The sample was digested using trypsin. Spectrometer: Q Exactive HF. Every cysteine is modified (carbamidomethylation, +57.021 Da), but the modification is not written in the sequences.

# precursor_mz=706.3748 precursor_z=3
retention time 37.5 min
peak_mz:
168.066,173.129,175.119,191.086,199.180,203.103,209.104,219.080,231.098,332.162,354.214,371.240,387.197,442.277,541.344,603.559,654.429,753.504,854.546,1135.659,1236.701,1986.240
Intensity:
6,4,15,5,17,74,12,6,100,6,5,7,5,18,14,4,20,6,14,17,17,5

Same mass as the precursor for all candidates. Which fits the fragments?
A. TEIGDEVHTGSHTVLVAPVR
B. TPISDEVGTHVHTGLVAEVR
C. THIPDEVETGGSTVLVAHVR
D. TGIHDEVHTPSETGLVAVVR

Answer: A
The counts of b and y ions that match are 10 for A, 1 for B, 1 for C and 1 for D.

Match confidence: 0.99
Peaks accounted for:
175.119,y1
203.103,a2
231.098,b2
354.214,y3-NH3
371.240,y3
442.277,y4
541.344,y5
654.429,y6
753.504,y7
854.546,y8
1135.659,y11
1236.701,y12